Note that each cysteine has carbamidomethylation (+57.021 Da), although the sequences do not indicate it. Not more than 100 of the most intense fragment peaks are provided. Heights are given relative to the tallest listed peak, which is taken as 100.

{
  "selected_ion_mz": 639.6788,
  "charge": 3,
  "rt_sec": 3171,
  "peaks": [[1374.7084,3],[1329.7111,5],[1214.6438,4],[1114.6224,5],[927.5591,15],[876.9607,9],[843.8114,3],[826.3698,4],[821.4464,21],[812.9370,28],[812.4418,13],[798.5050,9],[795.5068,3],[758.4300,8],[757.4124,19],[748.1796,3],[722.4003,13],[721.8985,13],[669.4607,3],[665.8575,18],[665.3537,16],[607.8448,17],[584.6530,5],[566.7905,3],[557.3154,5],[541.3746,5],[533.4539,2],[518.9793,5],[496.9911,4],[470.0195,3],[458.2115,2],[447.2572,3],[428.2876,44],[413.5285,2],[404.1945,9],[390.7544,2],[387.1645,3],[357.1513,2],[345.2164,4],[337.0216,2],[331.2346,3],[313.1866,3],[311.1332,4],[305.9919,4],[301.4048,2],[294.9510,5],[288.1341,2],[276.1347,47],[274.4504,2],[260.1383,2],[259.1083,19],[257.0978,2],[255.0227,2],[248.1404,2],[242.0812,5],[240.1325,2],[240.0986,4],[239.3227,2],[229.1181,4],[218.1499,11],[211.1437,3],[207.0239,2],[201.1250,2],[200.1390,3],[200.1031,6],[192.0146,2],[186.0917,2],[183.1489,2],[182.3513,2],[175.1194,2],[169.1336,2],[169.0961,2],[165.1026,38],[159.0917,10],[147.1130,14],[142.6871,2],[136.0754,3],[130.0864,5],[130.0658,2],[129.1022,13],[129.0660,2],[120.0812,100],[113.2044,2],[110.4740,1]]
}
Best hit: FQQAIDTWEEKIPLAK (0.99)
PTMs: none | Elemental formula: C89H137N21O26 | Theoretical neutral mass: 1916.0044 Da | Precursor error: +5.3 ppm | Measured neutral mass: 1916.015 Da
Peaks accounted for:
  147.1130 y1
  218.1499 y2
  331.2346 y3
  428.2876 y4
  541.3746 y5
  669.4607 y6
  798.5050 y7
  927.5591 y8
  557.3154 y9^2
  607.8448 y10^2
  1329.7111 y11
  665.3537 y11^2
  721.8985 y12^2
  757.4124 y13^2
  821.4464 y14^2
  276.1347 b2
  404.1945 b3
  129.1022 y1-H2O
  130.0864 y1-NH3
  200.1390 y2-H2O
  201.1250 y2-NH3
  390.7544 y7-H2O^2
  812.4418 y14-H2O^2
  812.9370 y14-NH3^2
  259.1083 b2-NH3
  387.1645 b3-NH3
  458.2115 b4-NH3
  876.9607 b15-H2O^2
  248.1404 a2
  183.1489 int IP-CO
  200.1031 int QA
  211.1437 int IP
  229.1181 int ID
  260.1383 int TW-CO
  288.1341 int TW
  313.1866 int QAI
  120.0812 imm(F)
  159.0917 imm(W)
  665.8575 y11^2 13C
  722.4003 y12^2 13C

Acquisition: Material from Homo sapiens was analysed. The proteins were cleaved with trypsin. The fragmentation method was HCD.